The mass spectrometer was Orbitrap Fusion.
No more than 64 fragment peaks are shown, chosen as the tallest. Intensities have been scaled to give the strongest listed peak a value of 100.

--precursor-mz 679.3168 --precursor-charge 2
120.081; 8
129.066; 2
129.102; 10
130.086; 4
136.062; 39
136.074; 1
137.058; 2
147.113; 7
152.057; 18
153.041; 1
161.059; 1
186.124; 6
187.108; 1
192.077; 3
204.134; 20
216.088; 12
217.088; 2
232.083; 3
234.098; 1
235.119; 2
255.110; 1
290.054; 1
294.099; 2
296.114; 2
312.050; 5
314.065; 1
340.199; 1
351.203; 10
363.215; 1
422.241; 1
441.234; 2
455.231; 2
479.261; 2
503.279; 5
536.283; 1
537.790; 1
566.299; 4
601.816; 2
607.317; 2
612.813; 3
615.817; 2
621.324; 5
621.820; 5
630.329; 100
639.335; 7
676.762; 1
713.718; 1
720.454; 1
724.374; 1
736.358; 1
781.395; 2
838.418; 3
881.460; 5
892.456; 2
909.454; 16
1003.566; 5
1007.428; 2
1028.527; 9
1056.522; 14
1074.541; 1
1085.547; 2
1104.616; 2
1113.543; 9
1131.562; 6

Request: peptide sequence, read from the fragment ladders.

For precursor m/z 679.3168 and charge 2+: neutral mass 1356.619 Da.

Stepping through the y ions from the C-terminus, beginning from water plus a proton (19.018):
y1 147.113: +128.095 = K
y2 204.134: +57.021 = G
y3 351.203: +147.069 = F
y4 422.241: +71.038 = A
y5 479.261: +57.020 = G
y6 536.283: +57.022 = G
y7 607.317: +71.034 = A
y8 736.358: +129.041 = E
y9 892.456: +156.098 = R
From the final y ion to the full peptide (MH+): 465.17 = a stretch that the mass alone does not identify

b series, reading in from the N-terminus, initial value a proton (1.007):
b(n) 129.066: +128.059 = a gap that may be Q, or A + G (this step gives no order)
b(n) 1007.428: +878.362 = a stretch that the mass alone does not identify
Subtracting water and the last b ion from MH+: 332.19 = a stretch that the mass alone does not identify

Across the two ladders, b 129.066 to the complement of y 892.456: 337.11 = a stretch that the mass alone does not identify

That gives [128.059 Da][337.11 Da]REAGGAFGK; these steps do not settle the rest.

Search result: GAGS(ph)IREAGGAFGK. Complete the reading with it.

Gap 128.059 -> GA (128.059)
Gap 337.11 -> GS(ph)I (337.104)
Total: 1356.619 Da calculated, 1356.619 Da from the precursor.

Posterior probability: 0.99
Identified fragments: F immonium 120.081; b2+ 129.066; y1-H2O+ 129.102; y1-NH3+ 130.086; y1+ 147.113; y2-H2O+ 186.124; y2-NH3+ 187.108; y2+ 204.134; b4-H3PO4+ 255.110; y3+ 351.203; y4+ 422.241; b11-H3PO4++ 455.231; y5+ 479.261; y10++ 503.279; y6+ 536.283; y11-H3PO4++ 537.790; y12-H3PO4++ 566.299; y13-H3PO4++ 601.816; y7+ 607.317; precursor-H3PO4++ 630.329; b8-H3PO4+ 724.374; y8+ 736.358; b9-H3PO4+ 781.395; b10-H3PO4+ 838.418; y9+ 892.456; b11-H3PO4+ 909.454; b11+ 1007.428; b12-H3PO4+ 1056.522; b13-H3PO4+ 1113.543